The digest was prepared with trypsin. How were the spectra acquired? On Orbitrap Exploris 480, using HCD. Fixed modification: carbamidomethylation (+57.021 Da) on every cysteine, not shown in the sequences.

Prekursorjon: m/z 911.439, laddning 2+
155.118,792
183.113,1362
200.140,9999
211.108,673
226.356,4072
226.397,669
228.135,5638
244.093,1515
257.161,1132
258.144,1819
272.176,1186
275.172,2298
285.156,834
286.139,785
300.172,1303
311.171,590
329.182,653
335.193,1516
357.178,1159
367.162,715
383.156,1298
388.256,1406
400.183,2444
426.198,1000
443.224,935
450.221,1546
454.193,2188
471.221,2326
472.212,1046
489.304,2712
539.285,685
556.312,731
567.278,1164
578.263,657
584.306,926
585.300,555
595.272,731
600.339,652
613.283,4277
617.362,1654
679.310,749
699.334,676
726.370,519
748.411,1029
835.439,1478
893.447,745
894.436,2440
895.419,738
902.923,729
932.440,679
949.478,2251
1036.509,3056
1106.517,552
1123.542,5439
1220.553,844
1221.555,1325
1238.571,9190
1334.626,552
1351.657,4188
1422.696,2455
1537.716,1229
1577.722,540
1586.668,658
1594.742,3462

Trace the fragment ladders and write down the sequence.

The neutral mass calculated from the precursor m/z 911.439 and charge 2+ is 1820.863 Da.

y ladder, starting at 19.018 for water plus a proton, read from the C-terminus:
y2 275.172: +256.154 = possibly K + Q (order not shown)
y3 388.256: +113.084 = L/I
y4 489.304: +101.048 = T
y5 617.362: +128.058 = Q
y7 835.439: +218.077 = possibly A + M(+15.99), or M + S (order not shown)
y8 949.478: +114.039 = N
y9 1036.509: +87.031 = S
y10 1123.542: +87.033 = S
y11 1238.571: +115.029 = D
y12 1351.657: +113.086 = L/I
y13 1422.696: +71.039 = A
y14 1537.716: +115.020 = D
y15 1594.742: +57.026 = G
How far from the last y ion to MH+? 227.13 = possibly A + R, or L/I + N, or Q + V (order not shown)

b series from the N-terminal end, starting value H+ (1.007):
b2 228.135: +227.128 = possibly A + R, or L/I + N, or Q + V (order not shown)
b3 285.156: +57.021 = G
b4 400.183: +115.027 = D
b5 471.221: +71.038 = A
b6 584.306: +113.085 = L/I
b7 699.334: +115.028 = D

So far the sequence reads [gap 227.128]GDALDSSN[gap 218.077]QTL[gap 256.154], with masses in place of the unread parts. I and L are not distinguished.

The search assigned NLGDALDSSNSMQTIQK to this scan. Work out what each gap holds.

NL accounts for the 227.128 gap (calc. 227.127).
SM accounts for the 218.077 gap (calc. 218.073).
QK accounts for the 256.154 gap (calc. 256.154).
Whole peptide: calculated 1820.857 Da, measured 1820.863.

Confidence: confident
Fragment matches: a2 = 200.140, b2-NH3 = 211.108, b2 = 228.135, int. GDA = 244.093, a3 = 257.161, y2-NH3 = 258.144, y2 = 275.172, b3 = 285.156, int. LGD = 286.139, int. LGDA = 357.178, b4-NH3 = 383.156, y3 = 388.256, b4 = 400.183, a5 = 443.224, b5-NH3 = 454.193, b5 = 471.221, y4 = 489.304, a6 = 556.312, b6-NH3 = 567.278, b6 = 584.306, y5-NH3 = 600.339, y5 = 617.362, b7 = 699.334, y7 = 835.439, precursor-NH3²⁺ = 902.923, y8 = 949.478, y9 = 1036.509, y10-NH3 = 1106.517, y10 = 1123.542, y11-H2O = 1220.553, y11 = 1238.571, y12-NH3 = 1334.626, y12 = 1351.657, y13 = 1422.696, y14 = 1537.716, y15-NH3 = 1577.722, y15 = 1594.742